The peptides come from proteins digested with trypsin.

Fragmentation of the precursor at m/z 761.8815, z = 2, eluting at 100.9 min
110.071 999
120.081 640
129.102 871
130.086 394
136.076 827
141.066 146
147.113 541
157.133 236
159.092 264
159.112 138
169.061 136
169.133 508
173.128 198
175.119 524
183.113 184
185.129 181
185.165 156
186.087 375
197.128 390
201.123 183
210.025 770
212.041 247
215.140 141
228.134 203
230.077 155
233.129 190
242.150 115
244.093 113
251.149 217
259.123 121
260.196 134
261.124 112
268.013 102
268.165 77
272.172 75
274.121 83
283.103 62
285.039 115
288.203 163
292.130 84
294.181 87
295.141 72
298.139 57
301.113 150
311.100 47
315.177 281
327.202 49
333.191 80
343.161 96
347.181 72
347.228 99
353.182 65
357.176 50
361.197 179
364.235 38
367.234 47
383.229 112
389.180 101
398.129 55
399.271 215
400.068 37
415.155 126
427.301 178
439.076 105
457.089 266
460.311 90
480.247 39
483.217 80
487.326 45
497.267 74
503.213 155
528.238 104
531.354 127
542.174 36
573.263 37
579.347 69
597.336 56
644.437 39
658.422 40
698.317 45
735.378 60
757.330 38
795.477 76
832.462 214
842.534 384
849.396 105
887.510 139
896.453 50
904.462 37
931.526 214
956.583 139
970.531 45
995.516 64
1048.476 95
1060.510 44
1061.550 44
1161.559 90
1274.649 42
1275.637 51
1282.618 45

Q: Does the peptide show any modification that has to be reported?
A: Reportable modification: yes; oxidation on M8.

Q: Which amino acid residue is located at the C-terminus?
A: K, that is, lysine.

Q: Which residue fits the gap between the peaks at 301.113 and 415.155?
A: The separation is 114.042, consistent with asparagine (N) at residue mass 114.043.

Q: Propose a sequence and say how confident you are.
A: NADNIVFM(+15.99)DQVLK
Estimated probability: 0.99

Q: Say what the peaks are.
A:
y1+: 147.11
y2+: 260.20
y4+: 487.33
y7+: 896.45
y8+: 995.52
b2+: 186.09
b3+: 301.11
b4+: 415.16
b5+: 528.24
y1-H2O+: 129.10
y1-NH3+: 130.09
y8-CH4SO+: 931.53
b2-NH3+: 169.06
b3-H2O+: 283.10
b4-NH3+: 398.13
imm. F: 120.08